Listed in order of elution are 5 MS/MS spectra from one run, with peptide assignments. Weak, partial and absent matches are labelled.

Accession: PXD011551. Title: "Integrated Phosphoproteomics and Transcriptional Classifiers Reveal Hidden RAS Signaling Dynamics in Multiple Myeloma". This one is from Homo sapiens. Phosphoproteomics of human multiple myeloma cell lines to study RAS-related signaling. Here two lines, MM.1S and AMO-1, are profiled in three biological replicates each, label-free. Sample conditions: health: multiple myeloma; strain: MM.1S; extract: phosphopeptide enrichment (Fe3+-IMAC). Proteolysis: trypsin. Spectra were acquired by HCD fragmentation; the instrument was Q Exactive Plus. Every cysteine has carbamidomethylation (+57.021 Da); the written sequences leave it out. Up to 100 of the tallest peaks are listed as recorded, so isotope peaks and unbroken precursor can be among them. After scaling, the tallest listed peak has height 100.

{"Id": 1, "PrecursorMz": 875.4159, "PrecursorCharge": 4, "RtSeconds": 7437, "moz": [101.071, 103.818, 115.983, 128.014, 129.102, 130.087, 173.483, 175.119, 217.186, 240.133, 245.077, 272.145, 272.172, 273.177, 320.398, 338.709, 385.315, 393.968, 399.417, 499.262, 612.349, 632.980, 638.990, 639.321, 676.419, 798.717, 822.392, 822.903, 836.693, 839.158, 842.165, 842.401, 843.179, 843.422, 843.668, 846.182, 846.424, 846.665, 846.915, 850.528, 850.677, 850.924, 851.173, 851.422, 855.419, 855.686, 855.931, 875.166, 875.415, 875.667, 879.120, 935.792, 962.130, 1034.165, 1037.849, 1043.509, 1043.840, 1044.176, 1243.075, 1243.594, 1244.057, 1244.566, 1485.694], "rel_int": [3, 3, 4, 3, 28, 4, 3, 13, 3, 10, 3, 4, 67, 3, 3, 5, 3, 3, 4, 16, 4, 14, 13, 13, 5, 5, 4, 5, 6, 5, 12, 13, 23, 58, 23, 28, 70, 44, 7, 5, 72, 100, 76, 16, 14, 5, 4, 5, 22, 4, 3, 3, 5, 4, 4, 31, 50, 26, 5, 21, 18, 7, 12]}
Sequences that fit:
#1 RVQDLSAGGQGSLTDSGPERRPEGPGAQAPSS(+79.97)PR picked at isotope +1, probability 45%
Marked peaks:
- y1, 175.119
- y2, 272.172
- b4, 499.262
- b5, 612.349
- b18-NH3++, 855.419
- parent-H3PO4++++, 850.677
- parent++++, 875.166
- Imm-Q, 101.071
- y2 isotope, 273.177
- parent-H3PO4++++ isotope, 850.924
- parent-H3PO4++++ 2nd isotope, 851.173
- parent-H3PO4++++ 3rd isotope, 851.422
- parent++++ isotope, 875.415
- parent++++ 2nd isotope, 875.667

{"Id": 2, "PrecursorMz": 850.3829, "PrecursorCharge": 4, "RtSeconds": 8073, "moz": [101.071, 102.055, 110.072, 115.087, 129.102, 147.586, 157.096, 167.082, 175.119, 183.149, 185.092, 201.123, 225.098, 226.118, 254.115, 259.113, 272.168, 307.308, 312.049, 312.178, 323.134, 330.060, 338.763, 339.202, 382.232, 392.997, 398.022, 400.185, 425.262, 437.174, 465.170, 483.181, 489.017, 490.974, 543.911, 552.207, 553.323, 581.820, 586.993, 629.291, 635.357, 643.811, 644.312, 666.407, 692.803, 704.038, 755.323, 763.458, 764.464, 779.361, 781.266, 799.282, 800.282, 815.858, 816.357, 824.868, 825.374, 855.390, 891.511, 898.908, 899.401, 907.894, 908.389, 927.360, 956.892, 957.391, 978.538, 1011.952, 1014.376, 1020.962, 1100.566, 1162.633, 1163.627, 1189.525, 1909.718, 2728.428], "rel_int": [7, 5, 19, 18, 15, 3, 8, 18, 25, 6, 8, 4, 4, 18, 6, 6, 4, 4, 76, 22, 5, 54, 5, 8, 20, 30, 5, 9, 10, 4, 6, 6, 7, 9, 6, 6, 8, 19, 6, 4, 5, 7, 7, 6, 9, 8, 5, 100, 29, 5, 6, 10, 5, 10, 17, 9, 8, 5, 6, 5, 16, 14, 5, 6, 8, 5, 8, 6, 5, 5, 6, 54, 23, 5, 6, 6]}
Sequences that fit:
#1 EESHSNDQSPQIRAS(+79.97)PS(+79.97)PQPSSQPLQIHR picked at isotope +1, probability 80%
#2 EESHSNDQS(+79.97)PQIRASPS(+79.97)PQPSSQPLQIHR picked at isotope +1, probability 15%
Taxon: Homo sapiens
Marked peaks (first sequence):
- y1, 175.119
- y2, 312.178
- y3, 425.262
- y4, 553.323
- y5, 666.407
- y6, 763.458
- y6++, 382.232
- y7, 891.511
- y8, 978.538
- y10, 1162.633
- y10++, 581.820
- b4, 483.181
- b7, 799.282
- b9, 1014.376
- b4-H2O, 465.170
- b5-H2O, 552.207
- b7-H2O, 781.266
- b15-H3PO4++, 824.868
- b17-H3PO4++, 956.892
- a1, 102.055
- int. SP-CO, 157.096
- int. SP-H2O, 167.082
- int. SP, 185.092
- int. SH, 225.098
- int. PQ, 226.118
- int. PQI, 339.202
- int. QPSS, 400.185
- Imm-Q, 101.071
- Imm-H, 110.072
- y6 isotope, 764.464
- b7 isotope, 800.282
- b15-H3PO4++ isotope, 825.374
- b17-H3PO4++ isotope, 957.391
- y10 isotope, 1163.627

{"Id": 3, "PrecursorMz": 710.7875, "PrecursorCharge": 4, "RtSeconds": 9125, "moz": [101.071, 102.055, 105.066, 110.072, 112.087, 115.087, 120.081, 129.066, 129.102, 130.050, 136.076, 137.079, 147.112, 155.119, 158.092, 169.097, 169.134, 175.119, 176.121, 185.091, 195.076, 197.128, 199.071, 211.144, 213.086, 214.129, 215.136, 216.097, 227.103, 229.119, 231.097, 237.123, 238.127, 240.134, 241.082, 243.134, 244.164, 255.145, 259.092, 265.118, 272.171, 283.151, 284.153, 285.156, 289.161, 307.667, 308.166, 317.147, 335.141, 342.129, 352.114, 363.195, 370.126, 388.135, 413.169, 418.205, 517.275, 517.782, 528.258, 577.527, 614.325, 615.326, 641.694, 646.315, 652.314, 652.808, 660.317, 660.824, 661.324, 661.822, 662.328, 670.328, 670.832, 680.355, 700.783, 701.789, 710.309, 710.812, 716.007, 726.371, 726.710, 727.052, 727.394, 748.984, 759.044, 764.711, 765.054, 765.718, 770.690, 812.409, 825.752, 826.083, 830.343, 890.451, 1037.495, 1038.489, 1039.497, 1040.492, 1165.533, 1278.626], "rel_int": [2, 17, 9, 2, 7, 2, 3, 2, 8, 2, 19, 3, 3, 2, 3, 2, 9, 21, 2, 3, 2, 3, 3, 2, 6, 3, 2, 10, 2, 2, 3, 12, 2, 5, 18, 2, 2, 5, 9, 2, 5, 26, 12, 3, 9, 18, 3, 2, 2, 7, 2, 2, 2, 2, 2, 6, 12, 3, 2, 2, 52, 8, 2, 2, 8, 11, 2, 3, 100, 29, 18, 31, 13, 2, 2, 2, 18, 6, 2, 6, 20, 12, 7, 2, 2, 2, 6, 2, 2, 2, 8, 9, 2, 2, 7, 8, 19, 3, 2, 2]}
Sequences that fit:
#1 SQTT(+79.97)TERDS(+79.97)DTDVEEEELPVENR picked at isotope +1, probability 25%
#2 SQTTTERDS(+79.97)DT(+79.97)DVEEEELPVENR picked at isotope +1, probability 15%
#3 SQTTT(+79.97)ERDS(+79.97)DTDVEEEELPVENR picked at isotope +1, probability 15%
#4 SQTT(+79.97)TERDSDT(+79.97)DVEEEELPVENR picked at isotope +1, probability 15%
Marked peaks (first sequence):
- y1, 175.119
- y2, 289.161
- y3, 418.205
- y4, 517.275
- y5, 614.325
- y5++, 307.667
- b2, 216.097
- b3, 317.147
- y1-NH3, 158.092
- b2-NH3, 199.071
- int. EEE-H2O, 370.126
- int. EEE, 388.135
- Imm-Q, 101.071
- Imm-E, 102.055
- Imm-R-NH3, 112.087
- y1 isotope, 176.121
- y5++ isotope, 308.166
- y5 isotope, 615.326

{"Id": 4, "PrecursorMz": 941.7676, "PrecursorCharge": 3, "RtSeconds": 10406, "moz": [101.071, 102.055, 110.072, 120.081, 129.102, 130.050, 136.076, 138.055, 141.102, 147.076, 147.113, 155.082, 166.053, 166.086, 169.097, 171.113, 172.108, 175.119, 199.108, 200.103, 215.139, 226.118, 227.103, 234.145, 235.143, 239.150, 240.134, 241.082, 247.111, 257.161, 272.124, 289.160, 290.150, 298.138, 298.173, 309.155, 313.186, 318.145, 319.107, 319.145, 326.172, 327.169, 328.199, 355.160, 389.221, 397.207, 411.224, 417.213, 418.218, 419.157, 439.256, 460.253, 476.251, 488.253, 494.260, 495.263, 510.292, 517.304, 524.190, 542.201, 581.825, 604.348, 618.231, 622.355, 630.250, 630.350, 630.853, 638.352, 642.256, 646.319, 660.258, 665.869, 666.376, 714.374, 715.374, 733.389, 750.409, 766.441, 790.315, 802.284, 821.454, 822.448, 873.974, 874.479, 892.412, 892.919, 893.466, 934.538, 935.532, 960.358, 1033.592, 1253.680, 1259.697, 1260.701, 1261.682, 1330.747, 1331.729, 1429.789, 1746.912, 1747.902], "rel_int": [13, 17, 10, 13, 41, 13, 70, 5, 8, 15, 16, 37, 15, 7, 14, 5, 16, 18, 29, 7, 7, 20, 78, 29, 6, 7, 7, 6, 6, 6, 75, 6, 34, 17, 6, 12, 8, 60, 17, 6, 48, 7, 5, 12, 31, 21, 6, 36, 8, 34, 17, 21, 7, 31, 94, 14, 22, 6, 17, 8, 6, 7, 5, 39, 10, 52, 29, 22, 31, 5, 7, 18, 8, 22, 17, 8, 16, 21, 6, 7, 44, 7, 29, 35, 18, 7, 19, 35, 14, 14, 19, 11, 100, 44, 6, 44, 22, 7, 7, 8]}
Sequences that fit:
#1 GDVM(+15.99)STACGT(+79.97)PGYVAPEVLAQKPYSK picked at isotope +1, probability 60%
#2 GDVM(+15.99)ST(+79.97)ACGTPGYVAPEVLAQKPYSK picked at isotope +1, probability 20%
#3 GDVM(+15.99)S(+79.97)TACGTPGYVAPEVLAQKPYSK picked at isotope +1, probability 15%
Taxon: Homo sapiens
Marked peaks (first sequence):
- y1, 147.113
- y2, 234.145
- y3, 397.207
- y3++, 199.108
- y4, 494.260
- y5, 622.355
- y6, 750.409
- y7, 821.454
- y7++, 411.224
- y8, 934.538
- y9, 1033.592
- y9++, 517.304
- y10++, 581.825
- y11, 1259.697
- y11++, 630.350
- y12, 1330.747
- y12++, 665.869
- y13, 1429.789
- y16, 1746.912
- y16++, 873.974
- b3, 272.124
- b4, 419.157
- y1-H2O, 129.102
- y4-H2O, 476.251
- y5-H2O, 604.348
- y6-NH3, 733.389
- b4-CH4SO, 355.160
- b7-H2O, 660.258
- int. AP-CO, 141.102
- int. PG, 155.082
- int. AP, 169.097
- int. VA, 171.113
- int. AQ-CO, 172.108
- int. AQ, 200.103
- int. PE, 227.103
- int. VM(+15.99), 247.111
- int. QK, 257.161
- int. APE, 298.138
- int. LAQ, 313.186
- int. PGY, 318.145
- int. PEV, 326.172
- int. AQK, 328.199
- int. PGYV, 417.213
- int. PEVL, 439.256
- int. PGYVA, 488.253
- int. PEVLA, 510.292
- int. PEVLAQ, 638.352
- Imm-Q, 101.071
- Imm-E, 102.055
- Imm-Y, 136.076
- int. PGY isotope, 319.145
- int. PGYV isotope, 418.218
- y4 isotope, 495.263
- y11++ isotope, 630.853
- y12++ isotope, 666.376
- y16++ isotope, 874.479
- y11 isotope, 1260.701
- y16 isotope, 1747.902

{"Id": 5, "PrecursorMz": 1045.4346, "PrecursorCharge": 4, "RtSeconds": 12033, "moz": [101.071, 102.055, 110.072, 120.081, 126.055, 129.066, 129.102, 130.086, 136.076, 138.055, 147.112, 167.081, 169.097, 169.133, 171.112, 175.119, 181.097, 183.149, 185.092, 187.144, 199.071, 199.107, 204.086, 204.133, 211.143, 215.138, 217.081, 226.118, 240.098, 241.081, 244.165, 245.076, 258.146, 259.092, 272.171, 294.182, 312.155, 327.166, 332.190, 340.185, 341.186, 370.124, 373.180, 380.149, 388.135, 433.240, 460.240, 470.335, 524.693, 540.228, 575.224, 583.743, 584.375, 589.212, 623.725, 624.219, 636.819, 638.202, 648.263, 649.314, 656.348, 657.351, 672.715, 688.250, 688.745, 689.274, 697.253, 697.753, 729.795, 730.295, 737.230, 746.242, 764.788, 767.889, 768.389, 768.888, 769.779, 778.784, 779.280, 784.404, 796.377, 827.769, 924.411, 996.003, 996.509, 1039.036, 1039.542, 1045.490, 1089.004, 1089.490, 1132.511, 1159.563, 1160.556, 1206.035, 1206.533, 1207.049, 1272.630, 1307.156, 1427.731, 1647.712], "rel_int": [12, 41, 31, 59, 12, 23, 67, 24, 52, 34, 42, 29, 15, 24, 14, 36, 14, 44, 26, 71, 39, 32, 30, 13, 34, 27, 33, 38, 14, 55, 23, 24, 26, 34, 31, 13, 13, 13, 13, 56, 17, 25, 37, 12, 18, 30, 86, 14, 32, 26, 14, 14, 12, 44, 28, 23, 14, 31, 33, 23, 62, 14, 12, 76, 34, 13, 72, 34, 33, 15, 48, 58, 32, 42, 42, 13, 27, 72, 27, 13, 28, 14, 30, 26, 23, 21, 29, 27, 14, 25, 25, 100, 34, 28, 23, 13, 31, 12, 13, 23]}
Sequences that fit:
#1 RTDS(+79.97)THS(+79.97)SNESEYIFSSEIAEMEDIPSRTEEPSEK picked at isotope +1, probability 20%
#2 RTDS(+79.97)THSS(+79.97)NESEYIFSSEIAEMEDIPSRTEEPSEK picked at isotope +1, probability 15%
#3 RTDSTHS(+79.97)S(+79.97)NESEYIFSSEIAEMEDIPSRTEEPSEK picked at isotope +1, probability 15%
#4 RTDS(+79.97)T(+79.97)HSSNESEYIFSSEIAEMEDIPSRTEEPSEK picked at isotope +1, probability 15%
Marked peaks (first sequence):
- y1, 147.112
- y4, 460.240
- y10, 1159.563
- y11, 1272.630
- y11++, 636.819
- y14, 1647.712
- y16++, 924.411
- y19++, 1089.004
- y20++, 1132.511
- y21++, 1206.035
- b3, 373.180
- b10++, 638.202
- b12++, 746.242
- b13++, 827.769
- y1-H2O, 129.102
- y1-NH3, 130.086
- y2-H2O, 258.146
- b9-H3PO4++, 524.693
- b10-H3PO4++, 589.212
- b11-H2O++, 672.715
- b12-H3PO4++, 697.253
- b12-H2O++, 737.230
- b13-H3PO4++, 778.784
- Imm-E, 102.055
- Imm-H, 110.072
- Imm-F, 120.081
- Imm-Y, 136.076
- b12-H3PO4++ isotope, 697.753
- b13-H3PO4++ isotope, 779.280
- y21++ isotope, 1206.533